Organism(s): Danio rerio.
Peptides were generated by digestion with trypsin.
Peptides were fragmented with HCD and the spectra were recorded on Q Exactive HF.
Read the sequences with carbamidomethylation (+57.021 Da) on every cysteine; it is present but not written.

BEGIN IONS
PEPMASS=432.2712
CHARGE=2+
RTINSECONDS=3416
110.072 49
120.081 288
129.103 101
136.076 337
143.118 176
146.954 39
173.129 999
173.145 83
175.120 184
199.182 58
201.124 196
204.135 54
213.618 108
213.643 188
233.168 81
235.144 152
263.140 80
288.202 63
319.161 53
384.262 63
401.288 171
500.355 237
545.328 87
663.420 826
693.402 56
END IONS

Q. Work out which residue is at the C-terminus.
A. Arginine (R).

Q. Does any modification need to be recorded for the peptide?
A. No, nothing to report.

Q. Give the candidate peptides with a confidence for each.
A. {"SLYVLLR": 0.99}

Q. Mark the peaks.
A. {"y1": 175.120, "y2": 288.202, "y3": 401.288, "y4": 500.355, "y5": 663.420, "b2": 201.124, "y3-NH3": 384.262, "a2": 173.129, "internal-YV-CO": 235.144, "internal-YV": 263.140, "Y immonium": 136.076}